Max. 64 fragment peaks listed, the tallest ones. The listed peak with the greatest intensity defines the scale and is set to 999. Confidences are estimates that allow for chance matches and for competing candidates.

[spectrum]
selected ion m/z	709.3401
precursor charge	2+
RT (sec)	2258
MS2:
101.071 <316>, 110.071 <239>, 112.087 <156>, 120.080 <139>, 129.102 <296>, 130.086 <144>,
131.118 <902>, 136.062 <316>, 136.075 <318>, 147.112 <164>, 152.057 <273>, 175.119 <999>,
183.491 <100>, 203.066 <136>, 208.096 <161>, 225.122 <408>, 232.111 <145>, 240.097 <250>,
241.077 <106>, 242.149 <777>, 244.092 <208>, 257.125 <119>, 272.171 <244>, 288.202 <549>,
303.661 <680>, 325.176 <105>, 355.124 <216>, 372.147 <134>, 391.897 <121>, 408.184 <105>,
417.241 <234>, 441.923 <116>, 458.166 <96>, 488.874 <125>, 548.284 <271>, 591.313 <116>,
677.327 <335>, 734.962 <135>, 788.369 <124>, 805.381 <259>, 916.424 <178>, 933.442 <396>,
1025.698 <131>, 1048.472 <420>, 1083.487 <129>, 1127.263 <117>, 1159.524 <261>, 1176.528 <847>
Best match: LQQDQQEMELR, 0.99
Mods: none
Molecular formula: C57H96N18O22S
Precursor mass error: -0.8 ppm
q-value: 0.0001
Order not shown by the fragments: L1-Q2
Assignments: y1 at 175.119, y2 at 288.202, y3 at 417.241, y4 at 548.284, y5 at 677.327, y6 at 805.381, y7 at 933.442, y8 at 1048.472, y9 at 1176.528, b2 at 242.149, y7-NH3 at 916.424, b2-NH3 at 225.122, int. QD at 244.092, int. QQ at 257.125, int. QQD at 372.147, imm(Q) at 101.071, imm(R-NH3) at 112.087

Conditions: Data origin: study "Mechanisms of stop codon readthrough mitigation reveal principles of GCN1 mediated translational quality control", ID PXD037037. Organisms in this study: Caenorhabditis elegans and Homo sapiens. Digestion was done with trypsin. These are HCD spectra acquired on Q Exactive HF.